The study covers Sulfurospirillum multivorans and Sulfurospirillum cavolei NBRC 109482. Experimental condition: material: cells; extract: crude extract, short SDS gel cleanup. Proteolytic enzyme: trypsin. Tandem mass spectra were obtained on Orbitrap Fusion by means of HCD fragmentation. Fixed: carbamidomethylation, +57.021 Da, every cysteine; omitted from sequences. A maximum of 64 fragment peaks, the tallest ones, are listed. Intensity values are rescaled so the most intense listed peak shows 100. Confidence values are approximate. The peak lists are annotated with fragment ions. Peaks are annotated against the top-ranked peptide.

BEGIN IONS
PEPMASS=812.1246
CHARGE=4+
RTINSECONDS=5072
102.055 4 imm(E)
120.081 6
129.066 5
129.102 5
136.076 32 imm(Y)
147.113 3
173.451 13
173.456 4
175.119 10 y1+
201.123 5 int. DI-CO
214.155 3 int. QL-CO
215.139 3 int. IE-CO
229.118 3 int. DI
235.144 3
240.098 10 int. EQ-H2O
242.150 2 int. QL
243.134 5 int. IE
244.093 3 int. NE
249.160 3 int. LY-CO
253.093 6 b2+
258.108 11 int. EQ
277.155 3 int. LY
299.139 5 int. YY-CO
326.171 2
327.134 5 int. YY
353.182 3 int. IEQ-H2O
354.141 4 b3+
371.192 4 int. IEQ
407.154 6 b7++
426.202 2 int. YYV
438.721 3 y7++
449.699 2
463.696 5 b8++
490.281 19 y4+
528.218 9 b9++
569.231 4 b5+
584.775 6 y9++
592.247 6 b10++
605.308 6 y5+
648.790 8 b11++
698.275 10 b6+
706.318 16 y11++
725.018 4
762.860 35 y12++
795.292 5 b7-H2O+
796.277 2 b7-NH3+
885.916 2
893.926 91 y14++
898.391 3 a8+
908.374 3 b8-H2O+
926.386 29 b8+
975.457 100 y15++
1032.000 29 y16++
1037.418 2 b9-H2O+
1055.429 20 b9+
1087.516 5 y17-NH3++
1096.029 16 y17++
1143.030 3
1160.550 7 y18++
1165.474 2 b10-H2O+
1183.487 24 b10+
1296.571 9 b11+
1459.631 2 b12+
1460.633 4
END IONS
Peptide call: DHTTNEDIEQLYYVINEYERDDAMIR (confident)
PTMs: none
Theoretical neutral mass: 3244.4619 Da
Share of listed intensity explained: 91%
Backbone bonds with an ion: 17 of 25
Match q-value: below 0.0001
Taxon: Sulfurospirillum multivorans
Measured neutral mass: 3244.469 Da
Order taken from the database: D1-H2, T4-N5, Y13-V14, N16-E17, Y18-E19, R20-D21, A23-I25